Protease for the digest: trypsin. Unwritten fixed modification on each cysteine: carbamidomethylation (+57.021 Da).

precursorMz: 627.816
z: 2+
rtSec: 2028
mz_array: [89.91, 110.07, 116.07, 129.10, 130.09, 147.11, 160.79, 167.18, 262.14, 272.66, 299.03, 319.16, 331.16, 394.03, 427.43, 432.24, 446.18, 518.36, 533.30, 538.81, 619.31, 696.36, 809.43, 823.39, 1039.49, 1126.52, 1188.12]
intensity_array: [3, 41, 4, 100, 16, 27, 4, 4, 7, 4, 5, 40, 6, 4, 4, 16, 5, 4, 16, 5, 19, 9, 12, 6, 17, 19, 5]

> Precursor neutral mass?
It comes to 1253.617 Da, via (m/z − 1.00728) × 2.

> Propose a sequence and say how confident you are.
KSDDLYTIGDK
Chance of being right: 99%
Competing matches: none

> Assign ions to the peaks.
  129.10 y1-H2O
  130.09 y1-NH3
  147.11 y1
  262.14 y2
  319.16 y3
  331.16 b3
  432.24 y4
  446.18 b4
  533.30 y5
  619.31 precursor-NH3++
  696.36 y6
  809.43 y7
  823.39 b7
  1039.49 y9
  1126.52 y10

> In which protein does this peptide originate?
Lipoprotein (EC547_00765, A0AB37V307, Helicobacter pylori), residues 230 to 240; number of other genes with the same peptide: 9.

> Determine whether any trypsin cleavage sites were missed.
1, located after K1.